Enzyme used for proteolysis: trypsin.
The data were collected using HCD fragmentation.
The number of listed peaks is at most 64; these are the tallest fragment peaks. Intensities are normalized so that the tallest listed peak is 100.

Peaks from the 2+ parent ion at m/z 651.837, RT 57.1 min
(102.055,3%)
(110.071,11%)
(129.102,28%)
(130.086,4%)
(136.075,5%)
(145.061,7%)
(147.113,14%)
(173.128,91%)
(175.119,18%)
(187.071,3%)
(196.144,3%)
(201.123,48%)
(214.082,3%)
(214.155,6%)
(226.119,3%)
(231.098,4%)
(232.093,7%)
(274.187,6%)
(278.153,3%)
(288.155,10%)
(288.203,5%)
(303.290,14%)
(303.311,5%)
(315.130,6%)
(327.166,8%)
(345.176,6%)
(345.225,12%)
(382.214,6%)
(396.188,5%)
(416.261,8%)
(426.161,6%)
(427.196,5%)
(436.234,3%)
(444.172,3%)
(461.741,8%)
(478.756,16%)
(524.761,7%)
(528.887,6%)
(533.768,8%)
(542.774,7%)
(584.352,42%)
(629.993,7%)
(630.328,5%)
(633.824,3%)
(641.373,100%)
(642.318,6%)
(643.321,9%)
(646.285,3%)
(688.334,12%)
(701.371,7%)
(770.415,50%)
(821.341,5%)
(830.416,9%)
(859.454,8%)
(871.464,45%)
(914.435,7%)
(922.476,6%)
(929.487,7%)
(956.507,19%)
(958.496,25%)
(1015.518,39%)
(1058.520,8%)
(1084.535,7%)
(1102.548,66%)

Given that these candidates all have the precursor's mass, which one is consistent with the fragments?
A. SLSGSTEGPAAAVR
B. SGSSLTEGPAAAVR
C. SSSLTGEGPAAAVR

Choice A, SLSGSTEGPAAAVR. For the b and y ions, the match counts are 15 for A, 11 for B and 7 for C.

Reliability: 99%
What each peak is:
ion	m/z
immonium E	102.055
SG internal	145.061
a2	173.128
y1	175.119
EG internal	187.071
b2	201.123
SGS-H2O internal	214.082
GPA internal	226.119
TE internal	231.098
SGS internal	232.093
y2	274.187
b3	288.155
b4-H2O	327.166
b4	345.176
y3	345.225
y4	416.261
y9++	436.234
y12-H2O++	542.774
y6	584.352
y7	641.373
parent-NH3++	643.321
y8	770.415
y9	871.464
y10	958.496
y11	1015.518
y12-H2O	1084.535
y12	1102.548